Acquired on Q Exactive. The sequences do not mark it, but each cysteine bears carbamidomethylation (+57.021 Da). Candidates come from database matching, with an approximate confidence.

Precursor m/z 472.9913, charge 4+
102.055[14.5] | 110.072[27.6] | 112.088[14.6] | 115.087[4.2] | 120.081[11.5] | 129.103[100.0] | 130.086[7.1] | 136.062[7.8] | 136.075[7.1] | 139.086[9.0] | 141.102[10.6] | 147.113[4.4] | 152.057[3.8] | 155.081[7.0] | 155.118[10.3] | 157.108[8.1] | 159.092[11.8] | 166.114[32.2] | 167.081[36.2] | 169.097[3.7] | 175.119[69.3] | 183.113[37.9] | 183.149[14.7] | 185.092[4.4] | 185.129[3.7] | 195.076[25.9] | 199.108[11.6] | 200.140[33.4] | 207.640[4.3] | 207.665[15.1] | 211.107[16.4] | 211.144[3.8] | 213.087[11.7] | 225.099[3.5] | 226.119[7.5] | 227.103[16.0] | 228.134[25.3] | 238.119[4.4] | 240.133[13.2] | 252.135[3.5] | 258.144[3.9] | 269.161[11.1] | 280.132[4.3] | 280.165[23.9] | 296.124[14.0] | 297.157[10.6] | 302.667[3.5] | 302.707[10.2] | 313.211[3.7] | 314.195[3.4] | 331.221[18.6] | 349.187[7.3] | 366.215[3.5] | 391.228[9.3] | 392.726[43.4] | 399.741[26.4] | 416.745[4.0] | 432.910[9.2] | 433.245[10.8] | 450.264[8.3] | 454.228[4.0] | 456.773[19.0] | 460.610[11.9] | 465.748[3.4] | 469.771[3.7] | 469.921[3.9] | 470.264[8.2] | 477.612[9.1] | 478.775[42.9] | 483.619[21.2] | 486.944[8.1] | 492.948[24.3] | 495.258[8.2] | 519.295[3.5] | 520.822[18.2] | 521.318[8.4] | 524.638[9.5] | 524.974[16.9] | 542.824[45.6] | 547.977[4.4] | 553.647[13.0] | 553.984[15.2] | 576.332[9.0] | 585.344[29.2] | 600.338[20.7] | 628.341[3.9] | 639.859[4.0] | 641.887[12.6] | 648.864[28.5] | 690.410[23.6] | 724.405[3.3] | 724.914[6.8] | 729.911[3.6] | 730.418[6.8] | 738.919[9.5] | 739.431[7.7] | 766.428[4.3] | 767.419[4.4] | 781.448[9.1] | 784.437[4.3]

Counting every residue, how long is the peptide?
Peptide length = 16 residues.

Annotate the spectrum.
immonium E 102.055; immonium R-NH3 112.088; y(1)-H2O 157.108; immonium W 159.092; y(2)(2+) 166.114; y(1) 175.119; b(2)-NH3 183.113; b(2) 200.140; b(3)-H3PO4 269.161; y(2)-H2O 313.211; y(2)-NH3 314.195; y(2) 331.221; b(4)-H3PO4 366.215; y(6)-NH3(2+) 391.228; y(6)(2+) 399.741; y(11)(3+) 432.910; y(11)(3+) M+1 433.245; y(7)(2+) 450.264; y(8)-H2O(2+) 469.771; y(8)-NH3(2+) 470.264; y(8)(2+) 478.775; b(5)-H3PO4 495.258; y(9)(2+) 542.824; y(10)(2+) 600.338; y(11)-H2O(2+) 639.859; y(11)(2+) 648.864; y(6)-NH3 781.448

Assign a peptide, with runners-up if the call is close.
KAS(ph)PEPDKGTPAWIRR [almost certain, 99%]

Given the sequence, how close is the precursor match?
The error is +0.2 ppm, given a calculated m/z of 472.9912.